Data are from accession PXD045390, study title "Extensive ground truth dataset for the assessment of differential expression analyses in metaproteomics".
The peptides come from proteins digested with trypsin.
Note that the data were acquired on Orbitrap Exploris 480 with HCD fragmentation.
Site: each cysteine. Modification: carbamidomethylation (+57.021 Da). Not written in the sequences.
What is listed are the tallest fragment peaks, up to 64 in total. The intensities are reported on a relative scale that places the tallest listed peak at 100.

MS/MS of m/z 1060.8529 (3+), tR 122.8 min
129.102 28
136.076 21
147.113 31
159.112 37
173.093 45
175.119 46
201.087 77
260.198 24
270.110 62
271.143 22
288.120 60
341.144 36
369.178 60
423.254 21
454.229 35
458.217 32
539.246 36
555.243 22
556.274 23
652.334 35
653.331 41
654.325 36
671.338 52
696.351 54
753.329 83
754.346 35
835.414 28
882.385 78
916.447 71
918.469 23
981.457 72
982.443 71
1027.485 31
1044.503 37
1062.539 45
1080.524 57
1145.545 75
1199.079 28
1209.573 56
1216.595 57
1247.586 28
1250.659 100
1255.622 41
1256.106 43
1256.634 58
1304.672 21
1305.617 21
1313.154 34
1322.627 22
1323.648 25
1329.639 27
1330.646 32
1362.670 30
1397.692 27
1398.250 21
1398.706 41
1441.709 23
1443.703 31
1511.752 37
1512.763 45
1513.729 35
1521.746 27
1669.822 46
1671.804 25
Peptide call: AESVANVLSDVYGIAPENLATQGYGESYLK + a sodium ion in place of a proton (+21.982 Da) (site open)
Match confidence: very likely
Neutral mass: 3179.537 Da
Ion assignments:
y1-H2O 129.102
Y immonium 136.076
y1 147.113
a2 173.093
b2 201.087
y2 260.198
b3-H2O 270.110
b3 288.120
internal PEN 341.144
b4-H2O 369.178
y3 423.254
internal PENL 454.229
b5 458.217
b6-NH3 555.243
b7-H2O 653.331
b7 671.338
y6 696.351
y15^2+ 835.414
y8 916.447
y17-H2O^2+ 918.469
y9-NH3 1027.485
y9 1044.503
y10 1145.545
y22^2+ 1199.079
y11 1216.595
y23^2+ 1255.622
y26^2+ 1397.692
y13 1443.703
b15 1511.752
b15 13C 1512.763
y15 1669.822